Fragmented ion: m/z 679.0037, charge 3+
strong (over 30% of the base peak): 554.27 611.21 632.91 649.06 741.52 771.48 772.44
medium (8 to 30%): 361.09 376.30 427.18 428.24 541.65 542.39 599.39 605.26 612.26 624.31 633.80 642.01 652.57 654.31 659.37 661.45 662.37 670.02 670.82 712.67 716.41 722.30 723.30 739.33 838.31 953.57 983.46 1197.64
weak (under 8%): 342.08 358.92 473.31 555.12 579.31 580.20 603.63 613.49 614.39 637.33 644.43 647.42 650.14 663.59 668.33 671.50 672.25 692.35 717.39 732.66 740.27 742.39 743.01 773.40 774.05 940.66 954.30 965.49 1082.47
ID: [+229.1629]-VDIDVPDVDVQGPDWH
ID confidence: confident
PTMs: a TMT 6/10/11-plex tag on the N-terminus | Error: -0.2 ppm | Matched intensity: 59% | Bond coverage: 9 of 15 | Precursor neutral mass: 2033.989 Da | Termini: one end was not made by the enzyme
Peak labels: 342.08: y2, 554.27: y4, 611.21: y5, 739.33: y6, 838.31: y7, 953.57: y8, 632.91: y11++, 771.48: b5, 983.46: b7, 1082.47: b8, 1197.64: b9, 599.39: b9++, 649.06: b10++, 741.52: b12++, 940.66: b15++, 722.30: y6-NH3, 654.31: b4-H2O, 965.49: b7-H2O, 644.43: a4, 555.12: y4 13C, 612.26: y5 13C, 740.27: y6 13C, 772.44: b5 13C

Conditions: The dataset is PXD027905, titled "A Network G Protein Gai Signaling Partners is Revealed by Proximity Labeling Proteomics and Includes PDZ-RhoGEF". The sample was sourced from Homo sapiens. Reduction with DTT, chloroacetamide alkylation, trypsin digestion, C18 desalting, TMT10plex labeling, pooled, high-pH reversed-phase fractionation into 8 fractions; nano-LC C18 50 cm, Orbitrap Fusion, multinotch SPS-MS3 quantitation. Digestion of the proteins employed trypsin. Measured on Orbitrap Fusion (CID). Expect fragment mass errors of up to 0.5 m/z.